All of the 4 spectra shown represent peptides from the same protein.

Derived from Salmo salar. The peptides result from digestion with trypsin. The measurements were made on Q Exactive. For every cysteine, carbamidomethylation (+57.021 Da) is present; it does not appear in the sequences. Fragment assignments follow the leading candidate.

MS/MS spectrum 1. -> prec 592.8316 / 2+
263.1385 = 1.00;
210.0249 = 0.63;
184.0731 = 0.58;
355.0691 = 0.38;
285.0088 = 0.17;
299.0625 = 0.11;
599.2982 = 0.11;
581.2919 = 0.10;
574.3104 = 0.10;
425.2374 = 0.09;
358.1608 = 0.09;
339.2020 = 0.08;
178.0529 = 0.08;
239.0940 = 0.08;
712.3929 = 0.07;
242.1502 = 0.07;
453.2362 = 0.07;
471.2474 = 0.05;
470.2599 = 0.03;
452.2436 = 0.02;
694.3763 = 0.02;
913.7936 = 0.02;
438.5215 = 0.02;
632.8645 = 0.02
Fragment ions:
242.1502  b2
263.1385  y2
358.1608  internal DIE
452.2436  b4-H2O
453.2362  b4-NH3
470.2599  b4
471.2474  internal IDIE
581.2919  b5-H2O
599.2982  b5
694.3763  b6-H2O
712.3929  b6
Candidate: QIDIEIPIPF (0.99)

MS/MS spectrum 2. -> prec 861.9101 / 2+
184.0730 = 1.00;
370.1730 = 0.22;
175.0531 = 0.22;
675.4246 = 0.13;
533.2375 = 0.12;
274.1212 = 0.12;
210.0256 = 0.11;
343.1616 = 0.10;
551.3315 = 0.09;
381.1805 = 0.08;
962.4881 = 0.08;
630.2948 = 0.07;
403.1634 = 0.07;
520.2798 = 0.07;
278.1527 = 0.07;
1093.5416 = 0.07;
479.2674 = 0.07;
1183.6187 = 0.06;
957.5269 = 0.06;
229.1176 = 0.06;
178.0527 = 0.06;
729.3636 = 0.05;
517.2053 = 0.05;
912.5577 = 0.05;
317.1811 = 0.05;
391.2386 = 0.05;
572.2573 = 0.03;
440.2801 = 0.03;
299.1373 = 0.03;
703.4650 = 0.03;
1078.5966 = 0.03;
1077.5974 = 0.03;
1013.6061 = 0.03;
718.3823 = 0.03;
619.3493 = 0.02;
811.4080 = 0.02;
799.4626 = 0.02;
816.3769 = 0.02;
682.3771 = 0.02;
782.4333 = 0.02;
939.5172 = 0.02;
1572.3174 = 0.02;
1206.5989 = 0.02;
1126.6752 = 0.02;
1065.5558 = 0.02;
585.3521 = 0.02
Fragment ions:
175.0531  b1
274.1212  b2
278.1527  y2
343.1616  internal VEN
391.2386  y3
403.1634  b3
517.2053  b4
520.2798  y4
619.3493  y5
630.2948  b5
962.4881  y8
1093.5416  y9
1206.5989  y10
Candidate: [Carbamyl]-MVENIMDEVVEIMK (0.90)

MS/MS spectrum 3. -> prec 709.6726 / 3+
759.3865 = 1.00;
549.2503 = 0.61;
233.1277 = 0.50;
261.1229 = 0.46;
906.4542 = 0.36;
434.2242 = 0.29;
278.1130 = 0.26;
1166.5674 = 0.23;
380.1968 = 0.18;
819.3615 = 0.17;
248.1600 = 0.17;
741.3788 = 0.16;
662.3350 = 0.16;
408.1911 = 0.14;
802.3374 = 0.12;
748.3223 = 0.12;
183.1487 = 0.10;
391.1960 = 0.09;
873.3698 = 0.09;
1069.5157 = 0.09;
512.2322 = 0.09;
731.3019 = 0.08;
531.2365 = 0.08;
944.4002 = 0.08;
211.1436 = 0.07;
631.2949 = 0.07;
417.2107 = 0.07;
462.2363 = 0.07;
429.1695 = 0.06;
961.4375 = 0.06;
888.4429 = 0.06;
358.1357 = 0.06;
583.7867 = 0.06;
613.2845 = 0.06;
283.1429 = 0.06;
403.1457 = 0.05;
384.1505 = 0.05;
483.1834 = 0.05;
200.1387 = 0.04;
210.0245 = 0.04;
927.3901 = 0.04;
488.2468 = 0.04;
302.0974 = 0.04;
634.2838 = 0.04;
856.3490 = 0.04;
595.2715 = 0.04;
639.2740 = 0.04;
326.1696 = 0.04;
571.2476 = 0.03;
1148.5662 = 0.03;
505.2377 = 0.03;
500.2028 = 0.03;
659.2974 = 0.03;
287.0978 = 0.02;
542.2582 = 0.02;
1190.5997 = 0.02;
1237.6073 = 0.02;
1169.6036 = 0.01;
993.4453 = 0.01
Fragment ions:
183.1487  internal PL-CO
211.1436  internal PL
233.1277  internal PY-CO
248.1600  y2
261.1229  internal PY
278.1130  b2
287.0978  internal GDN
302.0974  internal N[Deamidated]GE
326.1696  internal PLN[Deamidated]
358.1357  internal AGDN
380.1968  y7++
391.1960  b3
403.1457  internal N[Deamidated]GET
408.1911  internal PYF
434.2242  y4
462.2363  b4
512.2322  internal PLN[Deamidated]GE
531.2365  y5-H2O
549.2503  y5
583.7867  y10++
613.2845  internal PLN[Deamidated]GET
634.2838  b6
662.3350  y6
731.3019  b7-NH3
741.3788  y7-H2O
748.3223  b7
759.3865  y7
802.3374  b8-NH3
819.3615  b8
873.3698  b9-NH3
888.4429  y8-H2O
906.4542  y8
944.4002  b10-NH3
961.4375  b10
1069.5157  y9
1148.5662  y10-H2O
1166.5674  y10
1237.6073  y11
Candidate: YNLAGDNAAAPYFPLN[Deamidated]GETK (0.99)

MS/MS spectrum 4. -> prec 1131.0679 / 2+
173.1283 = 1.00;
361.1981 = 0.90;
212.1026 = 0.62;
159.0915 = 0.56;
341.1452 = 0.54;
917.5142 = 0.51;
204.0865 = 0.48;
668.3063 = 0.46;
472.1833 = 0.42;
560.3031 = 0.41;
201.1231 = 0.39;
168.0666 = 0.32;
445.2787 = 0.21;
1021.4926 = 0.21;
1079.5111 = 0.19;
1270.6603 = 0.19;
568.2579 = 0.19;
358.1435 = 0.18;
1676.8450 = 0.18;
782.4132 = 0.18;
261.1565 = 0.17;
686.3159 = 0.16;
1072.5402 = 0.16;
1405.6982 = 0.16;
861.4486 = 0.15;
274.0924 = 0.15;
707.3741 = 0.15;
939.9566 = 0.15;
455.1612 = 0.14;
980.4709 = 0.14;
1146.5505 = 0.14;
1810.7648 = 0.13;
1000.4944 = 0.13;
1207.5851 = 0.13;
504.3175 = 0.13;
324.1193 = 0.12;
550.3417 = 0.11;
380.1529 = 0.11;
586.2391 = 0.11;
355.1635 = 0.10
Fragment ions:
212.1026  b2
261.1565  y2
324.1193  b3-NH3
341.1452  b3
358.1435  internal PEM
445.2787  y4
455.1612  b4-NH3
472.1833  b4
560.3031  y5
668.3063  b6-H2O
686.3159  b6
707.3741  y6
917.5142  y8
1405.6982  y12
1676.8450  y15
Candidate: NPEMITIGIDMEPIFN[Deamidated]AINK (0.99)

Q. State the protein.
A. Apolipoprotein B-100 (LOC106571178, A0A1S3M854).